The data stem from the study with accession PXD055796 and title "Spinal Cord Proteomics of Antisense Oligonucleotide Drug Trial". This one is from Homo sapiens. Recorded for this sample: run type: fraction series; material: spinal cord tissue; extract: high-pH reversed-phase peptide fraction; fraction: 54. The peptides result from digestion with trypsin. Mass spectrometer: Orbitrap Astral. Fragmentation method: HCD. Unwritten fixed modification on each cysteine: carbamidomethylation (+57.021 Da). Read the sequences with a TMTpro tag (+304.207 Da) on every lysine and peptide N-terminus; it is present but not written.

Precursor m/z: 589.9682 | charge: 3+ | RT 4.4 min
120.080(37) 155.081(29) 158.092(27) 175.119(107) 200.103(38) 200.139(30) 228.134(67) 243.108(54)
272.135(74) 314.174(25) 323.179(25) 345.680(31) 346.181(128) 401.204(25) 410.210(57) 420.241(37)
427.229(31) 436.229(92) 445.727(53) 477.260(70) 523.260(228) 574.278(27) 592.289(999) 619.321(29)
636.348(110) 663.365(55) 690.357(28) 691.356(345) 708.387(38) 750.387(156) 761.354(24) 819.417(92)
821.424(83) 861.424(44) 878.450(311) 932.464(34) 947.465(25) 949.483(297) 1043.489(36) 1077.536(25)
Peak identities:
120.080  imm(F)
158.092  y1-NH3
175.119  y1
200.103  QA internal
200.139  VQ-CO internal
228.134  VQ internal
243.108  GAN internal
272.135  y2-NH3
420.241  b1
436.229  y3
477.260  b2
523.260  y4
574.278  b3-H2O
592.289  b3
619.321  y5-NH3
636.348  y5
663.365  a4
691.356  b4
750.387  y6
819.417  b5
821.424  y7
861.424  y8-NH3
878.450  y8
932.464  y9-NH3
947.465  b7
949.483  y9
1077.536  y10
Interpretation: DGDVQAGANLSFNR
Assignment confidence: 99%
Also possible: none in contention
Modifications: only the fixed ones
Precursor error: -2.5 ppm
Intensity explained: 87%
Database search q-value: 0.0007
From protein: Cytoplasmic dynein 1 intermediate chain 1 (DYNC1I1, O14576)
Position in protein: 264-277
Order not shown by the fragments: F12-N13